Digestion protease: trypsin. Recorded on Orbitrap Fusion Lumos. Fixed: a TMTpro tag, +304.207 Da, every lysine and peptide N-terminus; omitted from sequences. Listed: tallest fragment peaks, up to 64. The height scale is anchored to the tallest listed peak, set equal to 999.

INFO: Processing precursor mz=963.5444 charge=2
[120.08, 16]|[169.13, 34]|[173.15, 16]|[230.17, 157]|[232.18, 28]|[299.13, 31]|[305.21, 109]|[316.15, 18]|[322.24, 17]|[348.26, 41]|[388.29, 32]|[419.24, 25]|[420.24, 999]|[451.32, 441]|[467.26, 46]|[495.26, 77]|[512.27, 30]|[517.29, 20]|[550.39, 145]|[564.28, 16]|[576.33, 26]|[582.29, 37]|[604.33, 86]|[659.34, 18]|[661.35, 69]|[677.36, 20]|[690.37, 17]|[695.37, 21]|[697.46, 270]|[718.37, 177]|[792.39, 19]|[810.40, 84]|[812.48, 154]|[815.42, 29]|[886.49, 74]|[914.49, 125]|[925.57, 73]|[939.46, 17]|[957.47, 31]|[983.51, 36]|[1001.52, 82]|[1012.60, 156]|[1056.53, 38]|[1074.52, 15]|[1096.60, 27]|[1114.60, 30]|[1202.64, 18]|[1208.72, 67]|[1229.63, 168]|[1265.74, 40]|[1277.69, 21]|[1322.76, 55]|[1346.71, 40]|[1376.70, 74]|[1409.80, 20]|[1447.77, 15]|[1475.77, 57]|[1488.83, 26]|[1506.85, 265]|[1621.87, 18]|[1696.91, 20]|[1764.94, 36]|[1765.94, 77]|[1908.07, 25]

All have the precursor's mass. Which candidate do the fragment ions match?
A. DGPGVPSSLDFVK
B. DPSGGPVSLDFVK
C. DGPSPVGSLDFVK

Selected: B, DPSGGPVSLDFVK.

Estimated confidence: 0.99
Matched peaks: immonium F (120.08); PSGG internal (299.13); intact tag (305.21); SLD internal (316.15); b1 (420.24); y1 (451.32); PSGGPV internal (495.26); PVSLD internal (512.27); b2 (517.29); y2 (550.39); a3 (576.33); b3 (604.33); PVSLDF internal (659.34); b4 (661.35); a5 (690.37); y3 (697.46); b5 (718.37); y4 (812.48); b6 (815.42); a7 (886.49); b7 (914.49); y5 (925.57); b8-H2O (983.51); b8 (1001.52); y6 (1012.60); b9-H2O (1096.60); b9 (1114.60); y8 (1208.72); b10 (1229.63); y9 (1265.74); y10 (1322.76); b11 (1376.70); y11 (1409.80); a12 (1447.77); b12 (1475.77); y12-H2O (1488.83); y12 (1506.85)